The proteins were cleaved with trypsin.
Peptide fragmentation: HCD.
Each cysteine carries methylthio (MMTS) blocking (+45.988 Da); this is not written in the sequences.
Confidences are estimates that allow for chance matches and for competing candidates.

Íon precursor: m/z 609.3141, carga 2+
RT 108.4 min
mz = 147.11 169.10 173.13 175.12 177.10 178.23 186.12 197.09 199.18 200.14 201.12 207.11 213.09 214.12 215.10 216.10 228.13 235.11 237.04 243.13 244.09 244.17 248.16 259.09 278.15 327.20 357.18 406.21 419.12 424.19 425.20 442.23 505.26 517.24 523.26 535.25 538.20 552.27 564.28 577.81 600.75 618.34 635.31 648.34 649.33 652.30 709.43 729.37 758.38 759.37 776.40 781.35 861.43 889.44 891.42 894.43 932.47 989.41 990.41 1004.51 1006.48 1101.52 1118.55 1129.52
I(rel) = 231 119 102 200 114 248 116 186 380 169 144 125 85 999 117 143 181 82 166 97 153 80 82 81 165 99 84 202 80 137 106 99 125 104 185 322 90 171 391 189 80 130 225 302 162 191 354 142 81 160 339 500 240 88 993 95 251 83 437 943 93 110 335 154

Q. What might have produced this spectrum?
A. VNLDQLEQMK
Confidence: very strong, 99%

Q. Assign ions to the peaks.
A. 214.12 -> b2, 891.42 -> y7, 1004.51 -> y8, 776.40 -> y6, 1118.55 -> y9, 535.25 -> y4, 648.34 -> y5, 147.11 -> y1, 406.21 -> y3, 197.09 -> b2-NH3, 228.13 -> internal NL, 552.27 -> b5-H2O, 200.14 -> internal NL-CO, 278.15 -> y2, 759.37 -> y6-NH3, 244.09 -> internal DQ, 216.10 -> internal DQ-CO, 186.12 -> a2, 1101.52 -> y9-NH3, 425.20 -> b4-NH3, 517.24 -> y4-H2O, 327.20 -> b3, 442.23 -> b4, 243.13 -> internal LE, 357.18 -> internal LDQ, 758.38 -> y6-H2O